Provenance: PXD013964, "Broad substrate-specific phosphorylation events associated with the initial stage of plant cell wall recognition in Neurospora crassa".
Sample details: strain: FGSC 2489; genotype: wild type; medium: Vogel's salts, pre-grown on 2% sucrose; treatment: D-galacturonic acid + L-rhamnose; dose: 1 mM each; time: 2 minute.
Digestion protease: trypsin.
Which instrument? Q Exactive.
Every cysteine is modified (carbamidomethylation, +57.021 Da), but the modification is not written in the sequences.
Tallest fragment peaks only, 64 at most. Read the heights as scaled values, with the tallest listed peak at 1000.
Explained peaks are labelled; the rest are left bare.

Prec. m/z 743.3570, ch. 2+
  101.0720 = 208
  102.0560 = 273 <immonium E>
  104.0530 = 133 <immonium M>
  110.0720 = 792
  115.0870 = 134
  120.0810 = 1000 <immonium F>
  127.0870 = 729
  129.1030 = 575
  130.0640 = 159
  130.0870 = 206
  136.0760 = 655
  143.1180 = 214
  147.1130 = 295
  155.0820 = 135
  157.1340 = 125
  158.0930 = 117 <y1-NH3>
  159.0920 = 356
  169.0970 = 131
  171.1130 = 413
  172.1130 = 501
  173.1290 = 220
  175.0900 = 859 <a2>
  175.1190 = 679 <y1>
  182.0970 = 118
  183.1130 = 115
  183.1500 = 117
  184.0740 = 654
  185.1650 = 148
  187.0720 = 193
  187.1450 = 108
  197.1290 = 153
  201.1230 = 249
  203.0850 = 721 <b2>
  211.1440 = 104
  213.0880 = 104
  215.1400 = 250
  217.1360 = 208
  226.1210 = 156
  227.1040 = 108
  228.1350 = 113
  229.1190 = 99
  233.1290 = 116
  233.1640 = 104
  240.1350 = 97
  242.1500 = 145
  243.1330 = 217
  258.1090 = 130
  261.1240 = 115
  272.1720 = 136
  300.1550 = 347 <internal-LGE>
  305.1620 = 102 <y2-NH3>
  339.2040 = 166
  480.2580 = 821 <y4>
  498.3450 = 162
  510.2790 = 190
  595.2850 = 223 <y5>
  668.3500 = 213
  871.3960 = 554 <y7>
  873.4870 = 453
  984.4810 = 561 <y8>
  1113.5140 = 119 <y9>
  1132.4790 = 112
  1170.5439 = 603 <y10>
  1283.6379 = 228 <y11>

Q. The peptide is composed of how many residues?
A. The peptide has 13 residues.

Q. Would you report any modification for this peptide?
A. No, there is none to report.

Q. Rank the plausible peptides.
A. AMLGELEFDSAFR
Reliability: confident, 99%

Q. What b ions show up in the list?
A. b2.